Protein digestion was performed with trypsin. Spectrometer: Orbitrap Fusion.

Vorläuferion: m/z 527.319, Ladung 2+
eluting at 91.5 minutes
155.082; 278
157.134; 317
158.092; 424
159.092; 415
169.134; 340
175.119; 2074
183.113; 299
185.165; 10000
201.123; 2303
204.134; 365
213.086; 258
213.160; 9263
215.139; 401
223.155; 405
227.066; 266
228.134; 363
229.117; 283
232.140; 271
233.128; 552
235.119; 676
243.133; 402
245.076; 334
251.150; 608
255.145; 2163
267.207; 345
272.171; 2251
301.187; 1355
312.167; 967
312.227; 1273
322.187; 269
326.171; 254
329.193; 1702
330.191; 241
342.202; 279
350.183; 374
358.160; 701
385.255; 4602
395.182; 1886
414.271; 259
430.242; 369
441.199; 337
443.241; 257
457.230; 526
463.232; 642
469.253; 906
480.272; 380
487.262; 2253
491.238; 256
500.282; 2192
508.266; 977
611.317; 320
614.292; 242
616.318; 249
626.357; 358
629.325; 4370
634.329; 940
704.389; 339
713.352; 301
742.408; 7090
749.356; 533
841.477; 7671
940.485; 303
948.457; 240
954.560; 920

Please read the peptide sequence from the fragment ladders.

Given a precursor m/z of 527.319 and a charge of 2+, the neutral mass equals 1052.623 Da.

y ions read from the C-terminal end; the starting point is water plus a proton (19.018):
y1 175.119: +156.101 = R
y2 272.171: +97.052 = P
y3 385.255: +113.084 = L/I
y4 500.282: +115.027 = D
y5 629.325: +129.043 = E
y6 742.408: +113.083 = L/I
y7 841.477: +99.069 = V
y8 954.560: +113.083 = L/I
Step from the final y ion to the whole peptide (MH+): 99.07 = V

Beginning at a proton (1.007), read the b ions from the N-terminus:
b2 213.160: +212.153 = perhaps L/I + V (order unknown)
b3 312.227: +99.067 = V

Result: VLVLEDIPR, 1052.623 Da (calculated). The mass differences alone cannot distinguish L from I.

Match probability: 99%
Peaks accounted for:
158.092: y1-NH3
175.119: y1
185.165: a2
201.123: int DI-CO
213.160: b2
215.139: int LE-CO
227.066: int ED-H2O
229.117: int DI
243.133: int LE
245.076: int ED
255.145: y2-NH3
272.171: y2
312.227: b3
326.171: int DIP
342.202: int VLE
358.160: int LED
385.255: y3
457.230: int VLED
500.282: y4
611.317: y5-H2O
629.325: y5
742.408: y6
841.477: y7
954.560: y8
Further peaks fit a co-eluting peptide: WAHLPVEDFGTPGR/3 at m/z 527.93, with y2 232.140, y3 329.193, b3 395.182, y4 430.242, y5 487.262, b4 508.266, y6 634.329, b6 704.389, y7 749.356, b8 948.457